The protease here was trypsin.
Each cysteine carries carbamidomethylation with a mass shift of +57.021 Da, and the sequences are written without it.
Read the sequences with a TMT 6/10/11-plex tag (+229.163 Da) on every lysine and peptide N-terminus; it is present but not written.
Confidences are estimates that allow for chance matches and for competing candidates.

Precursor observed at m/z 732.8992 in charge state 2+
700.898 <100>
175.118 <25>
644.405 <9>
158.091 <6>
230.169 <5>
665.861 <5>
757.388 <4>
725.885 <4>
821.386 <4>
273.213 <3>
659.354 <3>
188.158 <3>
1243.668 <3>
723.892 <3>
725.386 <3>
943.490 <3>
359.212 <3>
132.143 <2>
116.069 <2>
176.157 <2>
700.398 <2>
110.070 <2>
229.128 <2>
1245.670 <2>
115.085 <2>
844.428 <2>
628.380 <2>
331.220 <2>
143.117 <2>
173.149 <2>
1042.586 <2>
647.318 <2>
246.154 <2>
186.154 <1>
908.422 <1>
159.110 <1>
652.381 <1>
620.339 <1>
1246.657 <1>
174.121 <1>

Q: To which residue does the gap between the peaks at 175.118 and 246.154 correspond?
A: For a gap of 71.036, the match is alanine (A), with residue mass 71.037.

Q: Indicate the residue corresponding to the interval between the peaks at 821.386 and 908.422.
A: Peak-to-peak difference 87.036; matches serine (S), residue mass 87.032.

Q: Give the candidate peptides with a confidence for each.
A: ESM[Oxidation]LDSVLVAR - 99%

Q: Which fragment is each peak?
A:
700.90 precursor-CH4SO++
175.12 y1
644.41 y6
158.09 y1-NH3
230.17 cleaved tag
757.39 b5-CH4SO
821.39 b5
723.89 precursor-H2O++
943.49 b7-CH4SO
359.21 b1
229.13 y2-NH3
331.22 a1
1042.59 y10-CH4SO
246.15 y2
908.42 b6

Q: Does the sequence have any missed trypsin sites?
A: Zero.

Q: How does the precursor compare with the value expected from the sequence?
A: That is an error of -1.2 ppm, since the calculated m/z is 732.9001.

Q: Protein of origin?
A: type I protein arginine methyltransferase (HaLaN_02437, A0A699YNC3, Haematococcus lacustris), residues 105 to 115.

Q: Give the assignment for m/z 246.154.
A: The ion observed at m/z 246.154 is y2. It represents the last 2 residues (AR), charge 1+.